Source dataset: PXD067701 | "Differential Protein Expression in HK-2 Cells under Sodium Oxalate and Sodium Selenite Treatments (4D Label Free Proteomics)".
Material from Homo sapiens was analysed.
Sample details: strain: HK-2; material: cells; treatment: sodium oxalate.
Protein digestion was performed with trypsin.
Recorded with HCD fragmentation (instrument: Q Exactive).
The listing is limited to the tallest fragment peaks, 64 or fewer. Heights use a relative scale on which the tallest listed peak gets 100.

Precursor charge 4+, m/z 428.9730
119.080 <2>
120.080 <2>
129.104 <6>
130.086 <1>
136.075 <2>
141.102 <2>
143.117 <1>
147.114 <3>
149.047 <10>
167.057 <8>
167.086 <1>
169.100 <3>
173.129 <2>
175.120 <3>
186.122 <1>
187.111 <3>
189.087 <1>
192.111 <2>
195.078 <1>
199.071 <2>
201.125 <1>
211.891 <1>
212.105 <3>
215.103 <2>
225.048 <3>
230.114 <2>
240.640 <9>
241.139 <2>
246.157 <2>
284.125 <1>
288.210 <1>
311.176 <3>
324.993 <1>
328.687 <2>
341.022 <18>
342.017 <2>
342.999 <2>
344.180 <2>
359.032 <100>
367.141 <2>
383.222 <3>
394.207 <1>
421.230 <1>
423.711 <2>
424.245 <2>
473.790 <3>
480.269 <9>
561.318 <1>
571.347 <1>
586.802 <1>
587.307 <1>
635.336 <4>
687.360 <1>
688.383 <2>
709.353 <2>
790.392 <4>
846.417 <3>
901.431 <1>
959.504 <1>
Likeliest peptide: VDTQPNVLHNDPHAR (90%)
Modified residues: none | Formula: C72H113N25O24 | Theoretical neutral mass: 1711.8390 Da | Error: +13.9 ppm | Matched intensity: 15% | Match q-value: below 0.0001 | Organism: Homo sapiens | Neutral mass: 1711.863 Da
Annotation: 175.12 y1, 187.11 a2, 192.11 y3^2, 215.10 b2, 240.64 y4^2, 246.16 y2, 383.22 y3, 480.27 y4, 586.80 y10^2, 587.31 y10^2 13C, 635.34 y11^2